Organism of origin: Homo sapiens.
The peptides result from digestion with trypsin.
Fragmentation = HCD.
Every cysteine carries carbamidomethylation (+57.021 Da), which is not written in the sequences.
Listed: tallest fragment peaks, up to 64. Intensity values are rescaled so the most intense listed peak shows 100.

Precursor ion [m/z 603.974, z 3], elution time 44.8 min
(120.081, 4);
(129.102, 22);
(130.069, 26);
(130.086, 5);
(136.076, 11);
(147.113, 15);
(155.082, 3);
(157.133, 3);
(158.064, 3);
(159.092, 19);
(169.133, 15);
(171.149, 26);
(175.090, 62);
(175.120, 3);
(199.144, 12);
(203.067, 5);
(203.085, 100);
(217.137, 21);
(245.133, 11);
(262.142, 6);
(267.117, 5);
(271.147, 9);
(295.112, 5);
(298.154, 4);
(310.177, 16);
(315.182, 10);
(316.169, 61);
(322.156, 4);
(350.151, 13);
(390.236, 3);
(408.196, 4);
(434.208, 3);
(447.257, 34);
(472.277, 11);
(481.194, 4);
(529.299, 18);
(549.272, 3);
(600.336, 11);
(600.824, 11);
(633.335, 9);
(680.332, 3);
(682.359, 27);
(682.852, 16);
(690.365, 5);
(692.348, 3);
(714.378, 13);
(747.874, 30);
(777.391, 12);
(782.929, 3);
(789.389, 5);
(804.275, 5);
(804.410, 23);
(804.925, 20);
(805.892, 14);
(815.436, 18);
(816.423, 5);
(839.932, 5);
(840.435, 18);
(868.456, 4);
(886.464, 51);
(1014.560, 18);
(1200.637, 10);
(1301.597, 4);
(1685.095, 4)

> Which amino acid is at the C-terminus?
Lysine [K].

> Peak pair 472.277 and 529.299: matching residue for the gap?
Measured gap 57.022 versus residue mass 57.021: a match to glycine (G).

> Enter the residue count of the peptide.
Residues: 16.

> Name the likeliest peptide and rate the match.
MAIMYWKATNAGPLDK
Posterior probability: 99%

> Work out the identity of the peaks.
mz,ion
147.113,y1
262.142,y2
472.277,y4
529.299,y5
600.336,y6
714.378,y7
886.464,y9
1014.560,y10
1200.637,y11
600.824,y11²⁺
682.359,y12²⁺
747.874,y13²⁺
804.410,y14²⁺
839.932,y15²⁺
203.085,b2
316.169,b3
129.102,y1-H2O
130.086,y1-NH3
868.456,y9-H2O
175.090,a2
155.082,int GP
217.137,int IM-CO
245.133,int IM
267.117,int MY-CO
295.112,int MY
315.182,int WK
322.156,int YW-CO
350.151,int YW
408.196,int IMY
481.194,int MYW
136.076,Y immonium
159.092,W immonium

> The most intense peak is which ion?
Ion b2 is the peak at m/z 203.085: the first 2 residues (MA), charge 1+.

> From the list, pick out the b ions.
b2 and b3.

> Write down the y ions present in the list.
y1, y2, y4, y5, y6, y7, y9, y10, y11, y12, y13, y14 and y15.

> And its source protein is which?
Mediator of RNA polymerase II transcription subunit 1 (MED1, Q15648), residues 187 to 202.